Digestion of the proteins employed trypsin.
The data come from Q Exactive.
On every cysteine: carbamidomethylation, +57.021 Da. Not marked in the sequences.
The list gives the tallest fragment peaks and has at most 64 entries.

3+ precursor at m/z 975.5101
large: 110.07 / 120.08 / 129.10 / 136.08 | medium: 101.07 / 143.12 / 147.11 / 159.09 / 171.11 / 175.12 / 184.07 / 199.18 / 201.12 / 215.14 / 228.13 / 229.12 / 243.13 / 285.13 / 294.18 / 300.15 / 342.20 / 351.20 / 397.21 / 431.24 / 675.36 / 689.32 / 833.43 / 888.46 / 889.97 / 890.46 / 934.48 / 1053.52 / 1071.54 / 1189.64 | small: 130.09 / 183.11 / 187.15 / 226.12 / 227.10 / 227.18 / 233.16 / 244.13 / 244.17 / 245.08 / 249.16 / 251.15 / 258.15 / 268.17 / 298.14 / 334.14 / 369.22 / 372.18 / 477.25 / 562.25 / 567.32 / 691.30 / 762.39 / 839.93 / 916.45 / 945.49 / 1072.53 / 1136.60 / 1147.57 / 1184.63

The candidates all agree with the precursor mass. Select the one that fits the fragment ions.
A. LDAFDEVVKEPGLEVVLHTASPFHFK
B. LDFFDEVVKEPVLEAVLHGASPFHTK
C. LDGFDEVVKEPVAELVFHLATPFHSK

The answer is A. How many b and y ions does each candidate match? 14 for A, 2 for B and 3 for C.

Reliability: 0.99
Peaks accounted for: [(147.11, "y1"), (294.18, "y2"), (431.24, "y3"), (675.36, "y5"), (762.39, "y6"), (833.43, "y7"), (934.48, "y8"), (1071.54, "y9"), (1184.63, "y10"), (889.97, "y16^2"), (229.12, "b2"), (300.15, "b3"), (562.25, "b5"), (691.30, "b6"), (129.10, "y1-H2O"), (130.09, "y1-NH3"), (916.45, "y8-H2O"), (1053.52, "y9-H2O"), (945.49, "y17-H2O^2"), (201.12, "a2"), (268.17, "internal PGL"), (334.14, "internal DAF"), (342.20, "internal LEV"), (397.21, "internal EPGL"), (110.07, "imm(H)"), (120.08, "imm(F)")]